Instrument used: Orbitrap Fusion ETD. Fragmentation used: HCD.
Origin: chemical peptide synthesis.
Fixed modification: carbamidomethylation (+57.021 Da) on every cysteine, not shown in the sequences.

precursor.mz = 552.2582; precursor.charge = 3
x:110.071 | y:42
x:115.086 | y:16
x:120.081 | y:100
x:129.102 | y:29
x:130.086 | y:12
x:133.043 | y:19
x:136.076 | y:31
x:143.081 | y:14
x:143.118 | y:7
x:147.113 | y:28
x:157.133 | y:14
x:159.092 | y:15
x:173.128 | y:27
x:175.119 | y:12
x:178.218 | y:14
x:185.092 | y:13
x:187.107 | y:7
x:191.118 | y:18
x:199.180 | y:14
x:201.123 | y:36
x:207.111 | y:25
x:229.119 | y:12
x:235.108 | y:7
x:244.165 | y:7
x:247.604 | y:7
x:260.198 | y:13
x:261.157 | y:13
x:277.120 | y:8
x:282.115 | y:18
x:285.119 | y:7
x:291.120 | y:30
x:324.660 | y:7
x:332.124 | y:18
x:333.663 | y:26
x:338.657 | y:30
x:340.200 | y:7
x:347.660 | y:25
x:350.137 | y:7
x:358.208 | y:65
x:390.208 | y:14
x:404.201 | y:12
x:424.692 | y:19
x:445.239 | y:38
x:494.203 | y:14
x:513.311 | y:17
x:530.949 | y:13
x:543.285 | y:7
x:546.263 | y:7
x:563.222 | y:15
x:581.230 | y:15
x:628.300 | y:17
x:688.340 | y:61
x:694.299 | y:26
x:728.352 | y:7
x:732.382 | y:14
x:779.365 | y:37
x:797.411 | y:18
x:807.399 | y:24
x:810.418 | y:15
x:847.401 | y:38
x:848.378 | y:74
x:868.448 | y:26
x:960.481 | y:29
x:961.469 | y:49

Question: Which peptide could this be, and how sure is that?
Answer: PDSGHSLLCGWSPGGK - high, 98%

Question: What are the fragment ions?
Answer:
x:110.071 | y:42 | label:Imm-H
x:115.086 | y:16 | label:unassigned
x:120.081 | y:100 | label:unassigned
x:129.102 | y:29 | label:y1-H2O
x:130.086 | y:12 | label:y1-NH3
x:133.043 | y:19 | label:Imm-C(cam)
x:136.076 | y:31 | label:unassigned
x:143.081 | y:14 | label:unassigned
x:143.118 | y:7 | label:unassigned
x:147.113 | y:28 | label:y1
x:157.133 | y:14 | label:unassigned
x:159.092 | y:15 | label:Imm-W
x:173.128 | y:27 | label:int SL-CO
x:175.119 | y:12 | label:unassigned
x:178.218 | y:14 | label:unassigned
x:185.092 | y:13 | label:a2
x:187.107 | y:7 | label:y2-NH3
x:191.118 | y:18 | label:unassigned
x:199.180 | y:14 | label:unassigned
x:201.123 | y:36 | label:int SL
x:207.111 | y:25 | label:unassigned
x:229.119 | y:12 | label:unassigned
x:235.108 | y:7 | label:unassigned
x:244.165 | y:7 | label:unassigned
x:247.604 | y:7 | label:b5^2+
x:260.198 | y:13 | label:unassigned
x:261.157 | y:13 | label:y3
x:277.120 | y:8 | label:unassigned
x:282.115 | y:18 | label:b3-H2O
x:285.119 | y:7 | label:unassigned
x:291.120 | y:30 | label:b6^2+
x:324.660 | y:7 | label:unassigned
x:332.124 | y:18 | label:unassigned
x:333.663 | y:26 | label:unassigned
x:338.657 | y:30 | label:b7-H2O^2+
x:340.200 | y:7 | label:y4-H2O
x:347.660 | y:25 | label:b7^2+
x:350.137 | y:7 | label:unassigned
x:358.208 | y:65 | label:y4
x:390.208 | y:14 | label:unassigned
x:404.201 | y:12 | label:b8^2+
x:424.692 | y:19 | label:y8^2+
x:445.239 | y:38 | label:y5
x:494.203 | y:14 | label:b5
x:513.311 | y:17 | label:unassigned
x:530.949 | y:13 | label:unassigned
x:543.285 | y:7 | label:unassigned
x:546.263 | y:7 | label:parent-H2O^3+
x:563.222 | y:15 | label:b6-H2O
x:581.230 | y:15 | label:b6
x:628.300 | y:17 | label:unassigned
x:688.340 | y:61 | label:y7
x:694.299 | y:26 | label:b7
x:728.352 | y:7 | label:unassigned
x:732.382 | y:14 | label:unassigned
x:779.365 | y:37 | label:y15^2+
x:797.411 | y:18 | label:unassigned
x:807.399 | y:24 | label:b8
x:810.418 | y:15 | label:unassigned
x:847.401 | y:38 | label:unassigned
x:848.378 | y:74 | label:y8
x:868.448 | y:26 | label:unassigned
x:960.481 | y:29 | label:unassigned
x:961.469 | y:49 | label:y9

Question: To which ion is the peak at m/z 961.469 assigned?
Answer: Peak m/z 961.469 -> y9: the last 9 residues (LCGWSPGGK), charge 1+.